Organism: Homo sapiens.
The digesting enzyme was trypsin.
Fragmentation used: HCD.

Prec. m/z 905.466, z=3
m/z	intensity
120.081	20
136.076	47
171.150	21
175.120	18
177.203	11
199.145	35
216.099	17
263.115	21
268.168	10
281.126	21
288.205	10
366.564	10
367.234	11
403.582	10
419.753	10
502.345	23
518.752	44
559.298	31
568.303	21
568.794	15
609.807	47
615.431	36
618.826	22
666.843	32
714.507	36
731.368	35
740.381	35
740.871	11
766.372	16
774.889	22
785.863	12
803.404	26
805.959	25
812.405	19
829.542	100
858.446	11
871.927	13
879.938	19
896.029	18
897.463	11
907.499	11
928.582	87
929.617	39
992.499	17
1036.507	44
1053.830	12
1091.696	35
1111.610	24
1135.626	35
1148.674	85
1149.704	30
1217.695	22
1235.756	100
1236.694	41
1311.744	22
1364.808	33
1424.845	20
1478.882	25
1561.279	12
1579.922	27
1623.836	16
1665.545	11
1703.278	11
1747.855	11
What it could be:
1. (ac)-THLDRLEEVTNESGYVDVLTLLR, probability 0.90
Mods: acetylation on the N-terminus
Intensity explained: 38%
Source protein: Aromatase (CYP19A1, P11511)
Position in protein: 170-192
Organism: Homo sapiens
Neutral mass: 2713.376 Da
Residues whose order the peaks leave open: T1-H2, L3-E8, N11-S13, G14-Y15, V16-V18, T20-L21
Ions assigned:
y1+ 175.12
y2+ 288.21
y4+ 502.35
y5+ 615.43
y8+ 928.58
y10+ 1148.67
b2+ 281.13
b8+ 1036.51
b8++ 518.75
b9++ 568.30
b10++ 618.83
y11-H2O+ 1217.70
y13-NH3++ 731.37
b2-H2O+ 263.12
b9-H2O++ 559.30
b10-H2O++ 609.81
b11-H2O++ 666.84
imm(Y) 136.08